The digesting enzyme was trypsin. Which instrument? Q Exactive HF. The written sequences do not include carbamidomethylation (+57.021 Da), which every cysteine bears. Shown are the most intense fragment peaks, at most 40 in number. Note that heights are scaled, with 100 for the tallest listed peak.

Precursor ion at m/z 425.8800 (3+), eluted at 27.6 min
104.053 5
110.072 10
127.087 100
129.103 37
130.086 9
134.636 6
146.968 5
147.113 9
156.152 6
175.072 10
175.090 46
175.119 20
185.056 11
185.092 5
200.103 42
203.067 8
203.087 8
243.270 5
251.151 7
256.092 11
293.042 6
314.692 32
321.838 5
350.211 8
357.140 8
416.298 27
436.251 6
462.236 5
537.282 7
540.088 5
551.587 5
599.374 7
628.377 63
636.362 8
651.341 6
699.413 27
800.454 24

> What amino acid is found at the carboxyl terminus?
Arginine, written R.

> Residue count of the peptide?
Residue count: 12.

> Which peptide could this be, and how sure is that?
* AMDSATAPDKIR (confidence 0.90)

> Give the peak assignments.
104.053 [imm M]; 175.072 [internal DS-CO]; 175.090 [a2]; 175.119 [y1]; 185.056 [internal DS-H2O]; 203.067 [internal DS]; 203.087 [b2]; 314.692 [y5²⁺]; 350.211 [y6²⁺]; 416.298 [y3]; 436.251 [y8²⁺]; 537.282 [y10²⁺]; 628.377 [y5]; 699.413 [y6]